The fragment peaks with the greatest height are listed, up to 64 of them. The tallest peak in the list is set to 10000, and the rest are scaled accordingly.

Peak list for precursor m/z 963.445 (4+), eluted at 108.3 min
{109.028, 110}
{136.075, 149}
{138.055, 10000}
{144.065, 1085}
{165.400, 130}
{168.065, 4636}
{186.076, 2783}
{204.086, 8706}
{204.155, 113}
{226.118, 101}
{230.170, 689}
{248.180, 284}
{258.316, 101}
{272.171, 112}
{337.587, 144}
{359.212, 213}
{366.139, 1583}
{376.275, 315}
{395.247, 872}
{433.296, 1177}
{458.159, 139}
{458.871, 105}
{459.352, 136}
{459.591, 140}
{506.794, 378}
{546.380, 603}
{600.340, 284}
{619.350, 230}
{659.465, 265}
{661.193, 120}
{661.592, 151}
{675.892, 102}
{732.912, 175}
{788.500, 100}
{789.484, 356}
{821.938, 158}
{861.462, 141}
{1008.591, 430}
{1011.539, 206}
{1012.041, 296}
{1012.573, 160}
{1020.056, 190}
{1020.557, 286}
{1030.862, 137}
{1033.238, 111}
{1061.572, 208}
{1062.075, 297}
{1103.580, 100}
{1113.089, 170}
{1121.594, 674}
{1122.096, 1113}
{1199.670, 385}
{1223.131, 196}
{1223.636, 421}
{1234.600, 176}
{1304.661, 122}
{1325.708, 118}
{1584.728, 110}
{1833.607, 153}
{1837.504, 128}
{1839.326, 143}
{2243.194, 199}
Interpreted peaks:
  138.055 HexNAc fragment oxonium
  204.086 HexNAc oxonium
  168.065 HexNAc-2H2O oxonium
  186.076 HexNAc-H2O oxonium
  366.139 HexHexNAc oxonium
  433.296 y(2)
  1122.096 Y1^2 iso1
  144.065 HexNAc fragment oxonium
  230.170 intact tag
  1121.594 Y1^2
  546.380 y(3)
  1008.591 y(7)
  1223.636 Y2^2 iso1
  376.275 y(1)
  1020.557 Y0^2 iso1
  659.465 y(4)
  359.212 b(1)
  1223.131 Y2^2
  1020.056 Y0^2
  136.075 Y immonium
  1325.708 y(10)
  788.500 y(5)
Rank 1: (tmt)-EAGNITTDGYEILGK(tmt) carrying about 1810 Da of N-glycan of unsettled composition, taking the precursor as the M+2 isotope peak
P(correct): 90%
Observed mass: 3849.751 Da

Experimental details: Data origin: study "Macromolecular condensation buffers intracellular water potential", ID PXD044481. The sample was taken from Mus musculus. Sample conditions: material: primary lung fibroblasts; tmt channels: control, hypoosmotic, hyperosmotic, low temperature, high temperature (duplicates) mixed in one run. The sample was digested using trypsin. Peptides were fragmented with HCD and the spectra were recorded on Q Exactive.